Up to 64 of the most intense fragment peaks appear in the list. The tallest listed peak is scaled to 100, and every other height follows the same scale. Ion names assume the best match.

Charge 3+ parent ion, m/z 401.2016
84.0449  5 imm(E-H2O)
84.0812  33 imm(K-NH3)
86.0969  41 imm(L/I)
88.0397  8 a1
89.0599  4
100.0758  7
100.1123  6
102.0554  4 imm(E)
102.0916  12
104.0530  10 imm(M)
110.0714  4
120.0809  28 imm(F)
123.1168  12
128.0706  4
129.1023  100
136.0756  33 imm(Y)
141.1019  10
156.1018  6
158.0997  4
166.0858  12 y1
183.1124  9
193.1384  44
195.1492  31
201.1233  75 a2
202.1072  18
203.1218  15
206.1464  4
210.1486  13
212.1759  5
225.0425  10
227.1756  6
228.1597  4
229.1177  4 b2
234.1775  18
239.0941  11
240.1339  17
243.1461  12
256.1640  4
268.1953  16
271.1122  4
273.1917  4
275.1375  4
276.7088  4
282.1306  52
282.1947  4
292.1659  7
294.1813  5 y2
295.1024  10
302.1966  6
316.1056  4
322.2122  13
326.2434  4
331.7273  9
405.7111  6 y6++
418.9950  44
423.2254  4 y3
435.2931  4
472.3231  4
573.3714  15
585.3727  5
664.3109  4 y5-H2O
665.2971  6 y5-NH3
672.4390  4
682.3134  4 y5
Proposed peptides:
#1 DLYKQMEKF (very high)
Modifications: none; Formula: C55H84N12O16S; Calculated monoisotopic mass: 1200.5849 Da; Share of listed intensity explained: 32%; Cleavages seen: 6 of 8; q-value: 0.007; Source protein: Islet cell autoantigen 1 (ICA1, Q05084); Residues: 183-191; Taxon: Homo sapiens; Order taken from the database: D1-L2, Q5-M6

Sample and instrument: In terms of species, the sample is from Homo sapiens. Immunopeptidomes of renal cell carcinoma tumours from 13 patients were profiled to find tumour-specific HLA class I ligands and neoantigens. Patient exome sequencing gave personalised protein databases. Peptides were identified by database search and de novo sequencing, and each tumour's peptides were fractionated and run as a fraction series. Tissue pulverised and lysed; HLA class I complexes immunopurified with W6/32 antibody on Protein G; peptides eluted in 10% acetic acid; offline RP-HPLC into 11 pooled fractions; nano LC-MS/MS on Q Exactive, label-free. Sample details: material: kidney tumour tissue; clinical group: renal cell carcinoma; extract: HLA class I immunopeptides (W6/32 immunoprecipitation); fraction: 3. The peptides were measured without protease digestion. Run on Q Exactive HF.